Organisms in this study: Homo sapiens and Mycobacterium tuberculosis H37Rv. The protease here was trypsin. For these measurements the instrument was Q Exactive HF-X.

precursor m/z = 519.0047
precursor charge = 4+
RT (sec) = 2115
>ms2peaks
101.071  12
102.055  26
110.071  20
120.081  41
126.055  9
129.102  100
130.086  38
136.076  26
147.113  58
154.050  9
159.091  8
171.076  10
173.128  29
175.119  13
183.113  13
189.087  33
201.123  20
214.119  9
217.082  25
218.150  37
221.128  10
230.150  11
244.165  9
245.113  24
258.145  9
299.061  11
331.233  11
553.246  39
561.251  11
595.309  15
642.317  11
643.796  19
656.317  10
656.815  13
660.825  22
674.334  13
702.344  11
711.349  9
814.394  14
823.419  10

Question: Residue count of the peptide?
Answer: It has 17 residues.

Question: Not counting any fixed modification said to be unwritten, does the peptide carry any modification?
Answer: Yes. The peptide carries the following: cysteinylation on C14.

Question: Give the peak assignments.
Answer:
y1 +K 147.11
y2 +A 218.15
y3 +L 331.23
y4 +C[Cysteinyl] 553.25
y10^2 643.80
y13^2 +DLL 814.39
b2 +SE 217.08
b5 +TKD 561.25
b6 +L 674.33
b11^2 660.83
b12^2 +T 711.35
y1-H2O 129.10
y1-NH3 130.09
y2-NH3 201.12
b12-H2O^2 702.34
a2 189.09
TK internal 230.15
imm(E) 102.06
imm(F) 120.08

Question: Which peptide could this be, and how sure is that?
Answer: SETKDLLFRDDTVC[Cysteinyl]LAK, probable, 90%

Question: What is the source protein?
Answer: Serotransferrin (TF, P02787, Homo sapiens), residues 643 to 659.

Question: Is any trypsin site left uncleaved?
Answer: missed=2; after K4 and R9.

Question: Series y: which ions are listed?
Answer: y1, y2, y3, y4, y10 and y13.